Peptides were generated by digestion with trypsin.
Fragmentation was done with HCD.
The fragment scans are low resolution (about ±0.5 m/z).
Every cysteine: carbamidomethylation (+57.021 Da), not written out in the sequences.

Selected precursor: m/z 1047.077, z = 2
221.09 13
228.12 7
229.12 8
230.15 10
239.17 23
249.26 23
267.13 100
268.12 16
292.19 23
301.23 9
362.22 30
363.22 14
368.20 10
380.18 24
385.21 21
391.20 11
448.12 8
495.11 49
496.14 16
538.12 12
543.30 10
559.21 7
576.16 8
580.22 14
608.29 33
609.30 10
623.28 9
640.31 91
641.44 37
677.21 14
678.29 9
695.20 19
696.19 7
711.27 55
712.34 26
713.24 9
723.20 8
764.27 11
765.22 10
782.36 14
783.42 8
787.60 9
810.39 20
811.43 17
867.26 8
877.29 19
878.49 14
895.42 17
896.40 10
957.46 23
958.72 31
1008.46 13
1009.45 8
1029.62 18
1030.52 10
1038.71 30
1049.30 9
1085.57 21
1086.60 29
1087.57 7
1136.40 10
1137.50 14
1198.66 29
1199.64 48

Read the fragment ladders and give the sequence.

Neutral precursor mass: 2092.139 Da, from m/z 1047.077 at charge 2+.

y series (read from the C-terminus; start 19.018, water plus a proton):
y(n) 385.21: +366.19 = a stretch of undetermined residues
y(n) 543.30: +158.09 = a gap consistent with A + S, or G + T
y(n) 640.31: +97.01 = P
y(n) 711.27: +70.96 = A
y(n) 810.39: +99.12 = V
y(n) 957.46: +147.07 = F
y(n) 1085.57: +128.11 = K/Q
y(n) 1198.66: +113.09 = L/I
Intact peptide (MH+) less the final y ion: 894.49 = a stretch of undetermined residues

b series, N-terminal end first, starting from the mass of a proton (1.007):
b2 267.13: +266.12 = a gap consistent with E + H
b3 380.18: +113.05 = L/I
b4 495.11: +114.93 = D
b5 608.29: +113.18 = L/I
b6 695.20: +86.91 = S
b7 782.36: +87.16 = S
b8 895.42: +113.06 = L/I
b9 1008.46: +113.04 = L/I

That gives [266.12]LDLSSLL(K/Q)FVAP[158.09][366.19]; these steps do not settle the rest. L is written for L/I.

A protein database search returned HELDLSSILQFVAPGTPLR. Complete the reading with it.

266.12: HE, 266.102 by calculation
158.09: GT, 158.069 by calculation
366.19: PLR, 366.238 by calculation
The peptide's calculated mass is 2092.132 Da.

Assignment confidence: almost certain
Peak identities: b2 (267.13); b3-H2O (362.22); y3-NH3 (368.20); b3 (380.18); y3 (385.21); b4 (495.11); b4 isotope (496.14); y5 (543.30); a5 (580.22); b5 (608.29); b5 isotope (609.30); y6-NH3 (623.28); y6 (640.31); y6 isotope (641.44); b6-H2O (677.21); b6 (695.20); b6 isotope (696.19); y7 (711.27); y7 isotope (712.34); b7-H2O (764.27); b7 (782.36); b7 isotope (783.42); y8 (810.39); b8 (895.42); b8 isotope (896.40); y9 (957.46); b9 (1008.46); b9 isotope (1009.45); y10 (1085.57); y11 (1198.66)